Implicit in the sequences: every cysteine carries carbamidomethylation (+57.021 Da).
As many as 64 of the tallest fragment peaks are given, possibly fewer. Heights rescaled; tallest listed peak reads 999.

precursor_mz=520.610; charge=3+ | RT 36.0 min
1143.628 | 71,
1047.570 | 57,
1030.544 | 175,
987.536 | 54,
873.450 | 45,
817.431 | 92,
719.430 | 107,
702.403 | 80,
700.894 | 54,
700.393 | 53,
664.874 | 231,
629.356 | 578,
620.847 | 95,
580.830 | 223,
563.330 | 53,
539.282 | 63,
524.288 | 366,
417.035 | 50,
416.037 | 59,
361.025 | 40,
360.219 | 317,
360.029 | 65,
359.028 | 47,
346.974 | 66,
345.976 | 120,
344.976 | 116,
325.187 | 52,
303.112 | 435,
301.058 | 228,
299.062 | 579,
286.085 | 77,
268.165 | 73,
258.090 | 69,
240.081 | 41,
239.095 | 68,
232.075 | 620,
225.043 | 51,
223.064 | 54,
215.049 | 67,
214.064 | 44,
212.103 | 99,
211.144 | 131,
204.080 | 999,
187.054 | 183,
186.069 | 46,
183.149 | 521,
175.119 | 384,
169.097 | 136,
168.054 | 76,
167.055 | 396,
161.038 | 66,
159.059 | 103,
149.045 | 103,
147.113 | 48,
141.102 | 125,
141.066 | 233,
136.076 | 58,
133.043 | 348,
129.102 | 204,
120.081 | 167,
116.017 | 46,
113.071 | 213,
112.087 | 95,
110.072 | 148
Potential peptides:
  CAAPLGGVDFQLRR (confident)
Formula: C67H110N22O19S
Backbone bonds with an ion: 7 of 13
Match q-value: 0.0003
Species: Equus caballus
Explained peaks: imm(R-NH3) 112.087 | imm(F) 120.081 | a1+ 133.043 | int. AP-CO 141.102 | int. AP 169.097 | y1+ 175.119 | int. PL-CO 183.149 | a2+ 204.080 | int. PL 211.144 | b2-H2O+ 214.064 | b2+ 232.075 | int. PLG 268.165 | b3+ 303.112 | int. PLGG 325.187 | y5++ 360.219 | y9++ 524.288 | int. PLGGVD 539.282 | y10++ 580.830 | y11-NH3++ 620.847 | y11++ 629.356 | y12++ 664.874 | y13++ 700.393 | y13++ 13C 700.894 | y5-NH3+ 702.403 | y5+ 719.430 | y6-NH3+ 817.431 | y9-NH3+ 1030.544 | y9+ 1047.570 | y10-NH3+ 1143.628

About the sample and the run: The sample comes from Equus caballus. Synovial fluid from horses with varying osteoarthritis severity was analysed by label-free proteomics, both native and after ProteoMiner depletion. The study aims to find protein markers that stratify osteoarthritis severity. Experimental condition: material: synovial fluid; extract: native (no depletion). Cleavage enzyme: trypsin. Measured on Q Exactive.